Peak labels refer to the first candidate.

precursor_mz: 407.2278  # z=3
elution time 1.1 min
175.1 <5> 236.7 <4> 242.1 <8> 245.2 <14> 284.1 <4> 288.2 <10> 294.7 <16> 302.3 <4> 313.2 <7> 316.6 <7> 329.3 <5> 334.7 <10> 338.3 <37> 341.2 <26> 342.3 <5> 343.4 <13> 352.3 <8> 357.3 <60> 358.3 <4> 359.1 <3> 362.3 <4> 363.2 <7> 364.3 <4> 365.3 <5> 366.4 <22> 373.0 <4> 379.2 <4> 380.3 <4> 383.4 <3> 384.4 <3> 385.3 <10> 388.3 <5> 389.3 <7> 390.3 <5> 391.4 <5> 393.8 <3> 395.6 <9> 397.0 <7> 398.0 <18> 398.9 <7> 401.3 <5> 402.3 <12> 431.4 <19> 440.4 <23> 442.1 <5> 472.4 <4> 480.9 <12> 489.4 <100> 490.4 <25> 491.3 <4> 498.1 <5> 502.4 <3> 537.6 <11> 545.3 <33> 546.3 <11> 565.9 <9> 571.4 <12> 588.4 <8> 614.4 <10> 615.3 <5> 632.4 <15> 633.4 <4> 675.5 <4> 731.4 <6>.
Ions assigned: {"175.1": "y1", "242.1": "b3", "245.2": "y4++", "288.2": "y2", "294.7": "y5++", "338.3": "y6++", "341.2": "b4", "357.3": "b8-H2O++", "366.4": "b8++", "380.3": "b5-H2O", "402.3": "y3", "431.4": "y8-H2O++", "440.4": "y8++", "480.9": "y9-H2O++", "489.4": "y4", "490.4": "y4 isotope", "545.3": "b6", "565.9": "y11-H2O++", "588.4": "y5", "614.4": "b7-H2O", "615.3": "b7-H2O isotope", "632.4": "b7", "633.4": "b7 isotope", "675.5": "y6", "731.4": "b8"}
Best hit: AGLVGFSVSNLR, probability 99%
Theoretical neutral mass: 1218.6721 Da
Precursor mass error: -8.6 ppm
Order not shown by the fragments: A1-L3, G5-F6

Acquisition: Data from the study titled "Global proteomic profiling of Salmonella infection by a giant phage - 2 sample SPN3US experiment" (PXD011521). Digestion was done with trypsin. Analysis was carried out on LTQ Orbitrap Velos. MS2 resolution: low (0.5 m/z tolerance).